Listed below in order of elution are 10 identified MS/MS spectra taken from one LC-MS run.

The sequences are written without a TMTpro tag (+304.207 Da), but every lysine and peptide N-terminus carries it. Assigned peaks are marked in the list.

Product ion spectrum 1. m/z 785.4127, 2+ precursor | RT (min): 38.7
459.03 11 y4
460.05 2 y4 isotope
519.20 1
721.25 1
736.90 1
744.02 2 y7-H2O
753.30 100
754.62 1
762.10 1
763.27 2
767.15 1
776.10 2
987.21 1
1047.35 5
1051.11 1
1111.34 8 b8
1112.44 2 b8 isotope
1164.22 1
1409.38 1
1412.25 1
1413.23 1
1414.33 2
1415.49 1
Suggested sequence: TIAM[Oxidation]ASTDGVQR
Probability: 90%

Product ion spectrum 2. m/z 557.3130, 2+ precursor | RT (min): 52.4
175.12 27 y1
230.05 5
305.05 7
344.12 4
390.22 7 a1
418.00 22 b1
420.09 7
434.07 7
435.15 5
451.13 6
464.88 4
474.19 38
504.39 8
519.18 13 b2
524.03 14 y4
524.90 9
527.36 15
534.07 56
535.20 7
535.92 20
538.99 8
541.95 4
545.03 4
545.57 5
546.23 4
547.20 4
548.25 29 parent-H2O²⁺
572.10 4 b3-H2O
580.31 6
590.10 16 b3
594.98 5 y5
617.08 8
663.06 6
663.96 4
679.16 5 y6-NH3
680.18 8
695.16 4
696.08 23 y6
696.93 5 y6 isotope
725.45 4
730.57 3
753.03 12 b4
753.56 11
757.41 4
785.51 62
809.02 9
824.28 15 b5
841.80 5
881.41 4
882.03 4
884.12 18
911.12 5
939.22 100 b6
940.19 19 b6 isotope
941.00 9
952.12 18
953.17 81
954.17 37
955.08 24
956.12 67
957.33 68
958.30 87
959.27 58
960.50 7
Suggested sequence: ITAYADR
Probability: 98%

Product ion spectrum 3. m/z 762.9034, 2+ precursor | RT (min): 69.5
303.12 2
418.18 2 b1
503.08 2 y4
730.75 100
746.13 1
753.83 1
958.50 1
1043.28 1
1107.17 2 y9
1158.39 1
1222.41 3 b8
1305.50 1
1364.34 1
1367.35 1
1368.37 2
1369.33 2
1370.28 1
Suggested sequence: ISQLM[Oxidation]EAEQR
Probability: 90%

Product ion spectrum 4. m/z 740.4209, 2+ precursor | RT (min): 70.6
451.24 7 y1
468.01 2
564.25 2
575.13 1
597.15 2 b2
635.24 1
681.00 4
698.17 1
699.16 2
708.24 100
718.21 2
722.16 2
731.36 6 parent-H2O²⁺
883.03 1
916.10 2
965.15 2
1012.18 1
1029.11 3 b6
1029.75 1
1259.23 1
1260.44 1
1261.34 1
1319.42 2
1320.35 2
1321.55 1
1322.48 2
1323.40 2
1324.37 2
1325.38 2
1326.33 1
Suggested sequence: YETM[Oxidation]AIK
Probability: 90%

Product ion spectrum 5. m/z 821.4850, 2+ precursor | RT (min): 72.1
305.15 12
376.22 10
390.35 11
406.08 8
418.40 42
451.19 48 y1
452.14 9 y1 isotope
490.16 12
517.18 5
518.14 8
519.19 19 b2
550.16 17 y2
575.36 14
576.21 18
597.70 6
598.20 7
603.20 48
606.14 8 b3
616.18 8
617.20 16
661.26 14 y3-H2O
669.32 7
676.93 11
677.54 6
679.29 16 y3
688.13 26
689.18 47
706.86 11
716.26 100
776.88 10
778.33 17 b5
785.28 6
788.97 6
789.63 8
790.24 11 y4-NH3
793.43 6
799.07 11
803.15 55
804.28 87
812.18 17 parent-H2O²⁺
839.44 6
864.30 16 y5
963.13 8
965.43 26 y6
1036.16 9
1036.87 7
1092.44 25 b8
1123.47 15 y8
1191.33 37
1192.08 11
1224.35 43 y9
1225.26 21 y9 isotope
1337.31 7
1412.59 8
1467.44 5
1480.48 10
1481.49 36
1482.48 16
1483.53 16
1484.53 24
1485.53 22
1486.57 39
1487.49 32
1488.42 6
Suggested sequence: ITSATGQEVK
Probability: 99%

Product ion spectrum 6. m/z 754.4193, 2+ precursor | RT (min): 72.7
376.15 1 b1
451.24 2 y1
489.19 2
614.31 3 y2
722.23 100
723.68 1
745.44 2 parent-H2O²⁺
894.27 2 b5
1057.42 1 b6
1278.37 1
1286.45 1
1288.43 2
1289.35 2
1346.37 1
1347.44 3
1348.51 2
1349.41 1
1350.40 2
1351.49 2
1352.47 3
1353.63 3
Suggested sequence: ALM[Oxidation]EEYK
Probability: 90%

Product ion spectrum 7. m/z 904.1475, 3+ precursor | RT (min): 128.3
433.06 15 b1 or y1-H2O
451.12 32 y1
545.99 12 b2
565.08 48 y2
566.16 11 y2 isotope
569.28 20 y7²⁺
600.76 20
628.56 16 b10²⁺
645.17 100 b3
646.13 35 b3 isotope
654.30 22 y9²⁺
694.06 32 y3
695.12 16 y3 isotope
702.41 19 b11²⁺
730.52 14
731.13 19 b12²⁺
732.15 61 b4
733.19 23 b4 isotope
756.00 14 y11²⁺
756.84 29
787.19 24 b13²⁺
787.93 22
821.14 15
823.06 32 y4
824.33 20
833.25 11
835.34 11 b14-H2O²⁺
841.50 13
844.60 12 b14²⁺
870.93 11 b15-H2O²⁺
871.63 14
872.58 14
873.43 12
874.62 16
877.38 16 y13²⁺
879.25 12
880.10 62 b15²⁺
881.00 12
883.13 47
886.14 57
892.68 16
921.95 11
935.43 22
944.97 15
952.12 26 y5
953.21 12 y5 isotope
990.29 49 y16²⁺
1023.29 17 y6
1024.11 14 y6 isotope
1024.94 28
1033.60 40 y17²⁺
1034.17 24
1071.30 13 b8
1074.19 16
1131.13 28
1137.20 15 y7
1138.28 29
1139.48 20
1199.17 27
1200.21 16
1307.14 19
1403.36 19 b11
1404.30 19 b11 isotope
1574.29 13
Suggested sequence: QLVSPAGNQGFGLNAEEENK
Probability: 99%

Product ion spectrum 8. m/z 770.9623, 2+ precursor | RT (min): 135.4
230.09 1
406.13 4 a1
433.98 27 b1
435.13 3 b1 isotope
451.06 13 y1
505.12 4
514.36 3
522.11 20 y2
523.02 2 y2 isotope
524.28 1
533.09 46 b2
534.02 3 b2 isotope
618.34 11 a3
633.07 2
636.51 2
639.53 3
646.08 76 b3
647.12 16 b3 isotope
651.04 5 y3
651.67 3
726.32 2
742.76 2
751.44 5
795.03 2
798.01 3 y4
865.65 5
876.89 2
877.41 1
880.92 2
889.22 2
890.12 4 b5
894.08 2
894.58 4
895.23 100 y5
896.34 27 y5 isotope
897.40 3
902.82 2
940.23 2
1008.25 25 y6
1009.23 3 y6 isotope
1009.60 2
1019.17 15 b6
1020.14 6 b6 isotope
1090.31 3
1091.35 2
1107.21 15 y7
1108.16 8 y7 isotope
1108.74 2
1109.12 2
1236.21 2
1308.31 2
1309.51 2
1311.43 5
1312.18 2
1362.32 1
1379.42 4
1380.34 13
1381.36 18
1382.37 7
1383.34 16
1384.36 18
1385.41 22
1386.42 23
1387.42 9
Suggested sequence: EVLPFEAK
Probability: 99%

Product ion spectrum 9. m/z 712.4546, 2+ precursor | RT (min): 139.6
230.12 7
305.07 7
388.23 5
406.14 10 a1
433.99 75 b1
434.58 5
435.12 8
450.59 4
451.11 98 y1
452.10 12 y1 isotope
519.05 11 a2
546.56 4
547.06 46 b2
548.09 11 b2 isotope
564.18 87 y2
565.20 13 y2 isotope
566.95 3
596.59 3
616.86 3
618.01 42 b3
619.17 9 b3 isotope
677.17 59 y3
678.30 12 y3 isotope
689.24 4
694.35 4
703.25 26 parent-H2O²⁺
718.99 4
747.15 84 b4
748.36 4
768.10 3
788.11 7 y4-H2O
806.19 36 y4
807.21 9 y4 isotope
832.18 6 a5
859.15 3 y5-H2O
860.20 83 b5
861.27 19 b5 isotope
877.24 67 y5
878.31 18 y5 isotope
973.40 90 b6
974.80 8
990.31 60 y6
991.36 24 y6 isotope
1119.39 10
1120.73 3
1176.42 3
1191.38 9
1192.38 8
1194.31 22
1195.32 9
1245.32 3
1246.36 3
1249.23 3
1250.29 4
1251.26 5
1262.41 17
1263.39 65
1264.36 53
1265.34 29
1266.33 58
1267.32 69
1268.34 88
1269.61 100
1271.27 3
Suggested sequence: EIAEILK
Probability: 99%

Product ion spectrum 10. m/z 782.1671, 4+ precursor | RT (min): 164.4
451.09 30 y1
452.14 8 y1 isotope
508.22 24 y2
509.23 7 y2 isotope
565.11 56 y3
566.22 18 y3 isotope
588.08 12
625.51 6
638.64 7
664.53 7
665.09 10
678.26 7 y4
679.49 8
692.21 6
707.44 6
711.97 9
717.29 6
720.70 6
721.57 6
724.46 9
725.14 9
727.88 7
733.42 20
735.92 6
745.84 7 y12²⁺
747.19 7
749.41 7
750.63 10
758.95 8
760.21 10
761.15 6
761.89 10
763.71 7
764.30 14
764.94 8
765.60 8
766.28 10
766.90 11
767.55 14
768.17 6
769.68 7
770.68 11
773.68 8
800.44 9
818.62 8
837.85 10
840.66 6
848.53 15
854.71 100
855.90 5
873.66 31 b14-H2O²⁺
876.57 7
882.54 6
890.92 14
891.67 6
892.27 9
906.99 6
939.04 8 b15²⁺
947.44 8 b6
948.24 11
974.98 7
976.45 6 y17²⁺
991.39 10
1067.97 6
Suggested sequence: SADQQLQVTATTSQIADAAENIGGK
Probability: 90%

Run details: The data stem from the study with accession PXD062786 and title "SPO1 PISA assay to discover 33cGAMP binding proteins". The sample originates from Bacillus phage SPO1. The study asks which proteins in Bacillus phage SPO1-infected cell lysate bind the bacterial immune signal 3′3′-cGAMP, as part of discovering the anti-CBASS protein Acb4. Lysates were incubated with buffer, 3′3′-cGAMP or 3′3′-cGG, heated across a temperature gradient, and the soluble proteins were compared by TMT-multiplexed proteome integral solubility alteration (PISA) proteomics. Sample conditions: material: phage-infected cell lysate; extract: soluble protein after heat treatment (PISA); multiplexed conditions: buffer control, 3′3′-cGAMP 200 µM, 3′3′-cGG 200 µM; heat gradient 48–58 °C. Digest: trypsin. MS2 spectra: CID, acquired on Orbitrap Eclipse. Low-resolution MS/MS; allow 0.5 m/z on fragment masses.